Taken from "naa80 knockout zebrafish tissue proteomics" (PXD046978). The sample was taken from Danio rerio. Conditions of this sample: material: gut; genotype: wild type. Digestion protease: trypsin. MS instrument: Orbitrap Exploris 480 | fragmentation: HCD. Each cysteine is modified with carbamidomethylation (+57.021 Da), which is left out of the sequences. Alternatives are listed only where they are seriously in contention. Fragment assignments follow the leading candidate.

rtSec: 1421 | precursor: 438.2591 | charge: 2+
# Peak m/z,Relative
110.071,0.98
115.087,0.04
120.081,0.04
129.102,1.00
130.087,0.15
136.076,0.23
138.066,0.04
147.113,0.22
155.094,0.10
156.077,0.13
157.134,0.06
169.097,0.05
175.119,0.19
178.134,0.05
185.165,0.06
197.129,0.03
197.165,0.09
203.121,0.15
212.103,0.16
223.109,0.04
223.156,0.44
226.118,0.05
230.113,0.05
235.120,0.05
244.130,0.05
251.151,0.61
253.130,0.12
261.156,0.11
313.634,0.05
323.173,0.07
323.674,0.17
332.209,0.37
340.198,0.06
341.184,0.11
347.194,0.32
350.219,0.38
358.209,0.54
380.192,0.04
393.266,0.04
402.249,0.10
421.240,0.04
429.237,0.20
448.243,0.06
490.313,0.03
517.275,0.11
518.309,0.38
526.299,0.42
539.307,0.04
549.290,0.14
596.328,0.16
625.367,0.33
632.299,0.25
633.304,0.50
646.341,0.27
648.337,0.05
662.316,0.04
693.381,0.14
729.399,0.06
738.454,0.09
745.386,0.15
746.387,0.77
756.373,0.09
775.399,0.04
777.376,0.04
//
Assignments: 110.071 H immonium; 129.102 y_1-H2O; 130.087 y_1-NH3; 147.113 y_1; 169.097 internal PA; 197.129 internal VP; 212.103 internal PN; 223.156 a_2; 244.130 y_2-NH3; 251.151 b_2; 261.156 y_2; 332.209 b_3-H2O; 340.198 y_3-H2O; 341.184 y_3-NH3; 350.219 b_3; 358.209 y_3; 380.192 internal PAPN; 490.313 a_5; 518.309 b_5; 526.299 y_5; 625.367 y_6; 729.399 b_7; 738.454 y_7
Best hit: HLVPAPNK
Probability correct: 99%
Lower-ranked matches: none
Mods: none
Monoisotopic mass: 874.5025 Da
Share of listed intensity explained: 56%
Bonds covered: 6 of 7
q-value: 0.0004
Measured neutral mass: 874.504 Da
Peptide ends: one end was not made by the enzyme
Order not shown by the fragments: P4-A5